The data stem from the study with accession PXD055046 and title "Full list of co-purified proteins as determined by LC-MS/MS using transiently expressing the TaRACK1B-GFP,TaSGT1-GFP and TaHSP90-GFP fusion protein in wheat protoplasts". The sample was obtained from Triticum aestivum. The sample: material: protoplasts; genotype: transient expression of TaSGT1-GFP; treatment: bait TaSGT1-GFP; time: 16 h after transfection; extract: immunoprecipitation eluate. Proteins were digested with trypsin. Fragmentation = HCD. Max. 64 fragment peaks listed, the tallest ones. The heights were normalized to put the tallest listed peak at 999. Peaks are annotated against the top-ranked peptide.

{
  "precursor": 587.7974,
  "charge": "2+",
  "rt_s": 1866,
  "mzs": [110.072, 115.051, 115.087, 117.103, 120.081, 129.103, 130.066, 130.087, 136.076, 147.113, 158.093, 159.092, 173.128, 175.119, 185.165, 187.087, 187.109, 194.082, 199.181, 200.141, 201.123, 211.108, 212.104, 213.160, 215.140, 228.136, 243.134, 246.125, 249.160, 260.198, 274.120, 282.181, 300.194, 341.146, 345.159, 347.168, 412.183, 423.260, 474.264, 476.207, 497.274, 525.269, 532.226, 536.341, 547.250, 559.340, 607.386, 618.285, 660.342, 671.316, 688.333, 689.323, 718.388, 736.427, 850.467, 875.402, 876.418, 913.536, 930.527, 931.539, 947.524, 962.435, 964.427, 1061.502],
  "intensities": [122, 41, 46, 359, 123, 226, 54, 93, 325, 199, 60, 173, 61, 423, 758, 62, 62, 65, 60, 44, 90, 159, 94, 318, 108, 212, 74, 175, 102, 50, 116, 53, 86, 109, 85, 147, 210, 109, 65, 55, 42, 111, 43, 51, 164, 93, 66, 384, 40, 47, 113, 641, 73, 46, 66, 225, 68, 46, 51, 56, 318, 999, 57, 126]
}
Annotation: 158.093 (y1-NH3) | 159.092 (imm. W) | 175.119 (y1) | 185.165 (a2) | 187.109 (int. VS) | 213.160 (b2) | 246.125 (int. SW-CO) | 274.120 (int. SW) | 282.181 (b3-H2O) | 300.194 (b3) | 345.159 (int. SWA) | 347.168 (y3) | 476.207 (y4) | 547.250 (y5) | 618.285 (y6) | 671.316 (y7-H2O) | 689.323 (y7) | 875.402 (y8) | 962.435 (y9) | 1061.502 (y10)
Peptide call: IVSWAAAEGDR
Assignment confidence: almost certain
Elemental formula: C51H79N15O17; Monoisotopic mass: 1173.5778 Da; Precursor mass error: +2.1 ppm; Cleavages seen: 9 of 10; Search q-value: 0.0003; Observed mass: 1173.580 Da